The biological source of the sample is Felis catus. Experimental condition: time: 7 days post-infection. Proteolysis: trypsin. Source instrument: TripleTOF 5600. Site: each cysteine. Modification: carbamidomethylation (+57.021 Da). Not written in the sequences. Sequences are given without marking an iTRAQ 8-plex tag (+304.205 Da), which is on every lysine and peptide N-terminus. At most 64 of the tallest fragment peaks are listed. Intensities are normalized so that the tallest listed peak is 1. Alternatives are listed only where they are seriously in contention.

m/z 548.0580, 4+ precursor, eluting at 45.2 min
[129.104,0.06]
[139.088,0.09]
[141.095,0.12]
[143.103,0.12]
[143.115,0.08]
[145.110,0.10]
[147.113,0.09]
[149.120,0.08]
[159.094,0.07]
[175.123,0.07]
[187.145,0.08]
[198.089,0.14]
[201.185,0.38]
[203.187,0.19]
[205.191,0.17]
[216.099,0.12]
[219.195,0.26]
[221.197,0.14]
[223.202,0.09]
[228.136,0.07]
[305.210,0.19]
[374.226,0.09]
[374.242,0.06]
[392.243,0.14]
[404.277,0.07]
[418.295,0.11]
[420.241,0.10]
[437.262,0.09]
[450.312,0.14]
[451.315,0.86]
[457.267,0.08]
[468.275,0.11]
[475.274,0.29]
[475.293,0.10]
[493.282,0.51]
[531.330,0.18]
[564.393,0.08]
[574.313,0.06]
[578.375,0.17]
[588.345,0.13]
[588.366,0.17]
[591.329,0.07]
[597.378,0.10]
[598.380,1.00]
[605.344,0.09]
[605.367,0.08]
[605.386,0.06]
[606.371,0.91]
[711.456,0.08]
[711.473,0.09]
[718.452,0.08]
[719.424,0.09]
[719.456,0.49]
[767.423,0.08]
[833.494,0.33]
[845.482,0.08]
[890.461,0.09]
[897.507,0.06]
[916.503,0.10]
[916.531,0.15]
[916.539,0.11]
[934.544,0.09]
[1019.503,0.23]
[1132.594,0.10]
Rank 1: YHIGDEILVSGGIGSLVR 0.80; else another sequence or form 0.20
Neutral mass: 2188.203 Da
Ion assignments:
mz,ion
305.210,whole tag
468.275,b1
531.330,y5
605.344,b2
845.482,y9
890.461,b5
1019.503,b6
1132.594,b7
Probable second peptide in the scan: STLINTLFK, 3+, precursor 549.01. Ions: y1 451.315, b3 606.371, y3 711.473, b4 719.456, b6 934.544